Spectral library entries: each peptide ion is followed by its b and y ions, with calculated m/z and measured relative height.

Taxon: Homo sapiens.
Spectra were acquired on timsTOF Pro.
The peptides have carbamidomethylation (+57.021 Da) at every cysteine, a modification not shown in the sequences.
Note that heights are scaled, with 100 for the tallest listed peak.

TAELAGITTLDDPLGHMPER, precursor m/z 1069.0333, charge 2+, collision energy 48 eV
302.135 / 74 (b(3)); 401.214 / 73 (y(3)); 415.219 / 43 (b(4)); 486.256 / 100 (b(5)); 532.255 / 67 (y(4))
543.277 / 60 (b(6)); 656.361 / 84 (b(7)); 669.314 / 25 (y(5)); 726.335 / 38 (y(6)); 757.409 / 11 (b(8))
858.457 / 26 (b(9)); 936.472 / 72 (y(8)); 1051.499 / 50 (y(9)); 1086.568 / 34 (b(11)); 1166.526 / 24 (y(10))
1201.595 / 47 (b(12)); 1279.610 / 40 (y(11)); 1380.658 / 10 (y(12)); 1481.705 / 26 (y(13)); 1605.812 / 10 (b(16))
1651.811 / 31 (y(15))

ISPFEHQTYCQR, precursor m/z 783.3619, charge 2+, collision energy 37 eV
303.178 / 68 (y(2)); 445.245 / 32 (b(4)); 463.208 / 86 (y(3)); 574.287 / 66 (b(5)); 626.271 / 91 (y(4))
711.346 / 55 (b(6)); 727.319 / 100 (y(5)); 839.405 / 74 (b(7)); 855.378 / 69 (y(6)); 940.452 / 15 (b(8))
992.437 / 64 (y(7)); 1121.479 / 62 (y(8)); 1268.548 / 30 (y(9)); 1365.600 / 30 (y(10)); 1452.632 / 54 (y(11))

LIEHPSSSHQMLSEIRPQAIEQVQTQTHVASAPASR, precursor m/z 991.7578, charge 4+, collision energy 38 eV
356.218 / 35 (b(3)); 448.241 / 68 (y(9)^2); 493.277 / 100 (b(4)); 501.278 / 92 (y(5)); 659.347 / 58 (y(7))
758.416 / 68 (y(8)); 1124.581 / 66 (y(11))

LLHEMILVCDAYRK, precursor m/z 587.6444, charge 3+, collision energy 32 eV
227.175 / 93 (b(2)); 364.234 / 16 (b(3)); 369.204 / 45 (b(6)^2); 406.690 / 41 (y(6)^2); 456.224 / 52 (y(7)^2)
466.277 / 100 (y(3)); 493.277 / 37 (b(4)); 537.314 / 37 (y(4)); 569.308 / 43 (y(9)^2); 624.317 / 98 (b(5))
634.828 / 31 (y(10)^2); 652.341 / 82 (y(5)); 699.349 / 18 (y(11)^2); 737.401 / 31 (b(6)); 767.879 / 60 (y(12)^2)
812.372 / 80 (y(6)); 850.486 / 41 (b(7)); 911.440 / 20 (y(7)); 1024.524 / 19 (y(8))